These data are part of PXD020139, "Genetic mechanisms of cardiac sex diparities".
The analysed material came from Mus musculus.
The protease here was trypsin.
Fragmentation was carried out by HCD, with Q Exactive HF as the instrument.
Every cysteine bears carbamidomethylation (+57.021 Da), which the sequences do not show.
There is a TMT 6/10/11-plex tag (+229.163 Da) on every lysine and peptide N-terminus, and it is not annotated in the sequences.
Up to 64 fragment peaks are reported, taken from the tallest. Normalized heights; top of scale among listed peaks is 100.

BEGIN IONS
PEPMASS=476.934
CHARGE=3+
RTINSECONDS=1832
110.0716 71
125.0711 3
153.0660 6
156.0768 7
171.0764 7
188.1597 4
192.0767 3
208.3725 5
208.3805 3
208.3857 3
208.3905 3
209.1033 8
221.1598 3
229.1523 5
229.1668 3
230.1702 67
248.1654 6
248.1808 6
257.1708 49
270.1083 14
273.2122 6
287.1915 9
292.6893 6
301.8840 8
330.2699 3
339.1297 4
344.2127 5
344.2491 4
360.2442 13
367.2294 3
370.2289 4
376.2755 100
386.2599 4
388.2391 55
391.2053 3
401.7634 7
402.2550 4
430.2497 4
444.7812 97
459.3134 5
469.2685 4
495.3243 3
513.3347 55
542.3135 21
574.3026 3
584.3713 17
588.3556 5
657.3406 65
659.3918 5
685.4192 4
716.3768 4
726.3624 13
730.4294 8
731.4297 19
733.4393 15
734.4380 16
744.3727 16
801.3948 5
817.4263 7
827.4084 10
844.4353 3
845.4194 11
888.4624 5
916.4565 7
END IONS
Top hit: GTPGDSTAHK, 0.99
Modified residues: only the fixed ones
Molecular formula: C55[13C]8H103N15[15N]2O20
Monoisotopic mass: 1427.7774 Da
Intensity explained: 67%
Backbone bonds with an ion: 8 of 9
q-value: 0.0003
Taxon: Mus musculus
Precursor neutral mass: 1427.780 Da
Peaks accounted for: 376.2755 is y1; 513.3347 is y2; 257.1708 is y2++; 584.3713 is y3; 292.6893 is y3++; 685.4192 is y4; 287.1915 is b1; 388.2391 is b2; 542.3135 is b4; 657.3406 is b5; 744.3727 is b6; 845.4194 is b7; 916.4565 is b8; 495.3243 is y2-H2O; 370.2289 is b2-H2O; 726.3624 is b6-H2O; 827.4084 is b7-H2O; 360.2442 is a2; 716.3768 is a6; 817.4263 is a7; 888.4624 is a8; 209.1033 is internal-AH; 270.1083 is internal-PGD; 110.0716 is immonium H; 230.1702 is whole tag